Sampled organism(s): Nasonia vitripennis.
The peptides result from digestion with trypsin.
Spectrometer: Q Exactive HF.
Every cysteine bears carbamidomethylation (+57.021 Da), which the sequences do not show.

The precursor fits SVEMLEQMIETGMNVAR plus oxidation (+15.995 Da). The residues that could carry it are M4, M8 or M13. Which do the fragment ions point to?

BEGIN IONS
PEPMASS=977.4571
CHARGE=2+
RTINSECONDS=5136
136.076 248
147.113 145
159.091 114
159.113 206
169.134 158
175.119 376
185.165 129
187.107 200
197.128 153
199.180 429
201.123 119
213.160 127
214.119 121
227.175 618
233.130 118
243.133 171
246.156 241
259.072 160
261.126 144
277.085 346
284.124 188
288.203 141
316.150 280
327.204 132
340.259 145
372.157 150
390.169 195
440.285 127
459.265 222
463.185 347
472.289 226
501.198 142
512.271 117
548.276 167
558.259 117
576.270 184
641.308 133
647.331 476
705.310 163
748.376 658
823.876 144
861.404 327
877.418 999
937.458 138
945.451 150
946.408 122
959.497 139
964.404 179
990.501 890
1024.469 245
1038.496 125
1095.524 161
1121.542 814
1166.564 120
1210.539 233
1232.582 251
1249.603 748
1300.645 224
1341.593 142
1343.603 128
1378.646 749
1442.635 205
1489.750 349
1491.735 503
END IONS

The ion evidence from y10 at 1121.542, y11 at 1249.603 and y12 at 1378.646 matches a modified M4 and not a modification on M8. The ion evidence from y8 at 877.418, y9 at 990.501 and y10 at 1121.542 matches a modified M4 and not a modification on M13. Position of the modification: M4. Written out: SVEM[+15.9949]LEQMIETGMNVAR.

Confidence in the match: 0.99
Assigned peaks: 159.113 (a2), 175.119 (y1), 187.107 (b2), 214.119 (int(NV)), 233.130 (int(M[+15.9949]L-CO)), 243.133 (int(LE)), 246.156 (y2), 259.072 (int(EM[+15.9949]-H2O)), 261.126 (int(M[+15.9949]L)), 277.085 (int(EM[+15.9949])), 316.150 (b3), 372.157 (int(EM[+15.9949]L-H2O)), 390.169 (int(EM[+15.9949]L)), 459.265 (y4), 463.185 (b4), 512.271 (b5-CH4SO), 548.276 (a5), 558.259 (b5-H2O), 576.270 (b5), 647.331 (y6), 705.310 (b6), 748.376 (y7), 877.418 (y8), 945.451 (prec-CH4SO^2), 946.408 (b8-H2O), 964.404 (b8), 990.501 (y9), 1121.542 (y10), 1232.582 (y11-NH3), 1249.603 (y11), 1378.646 (y12), 1491.735 (y13)
Further peaks fit a co-eluting peptide: GPELLTM[+15.9949]WFGESEANVR [z=2] - 284.124 (b3), 861.404 (y8), 1341.593 (y11), 1442.635 (y12)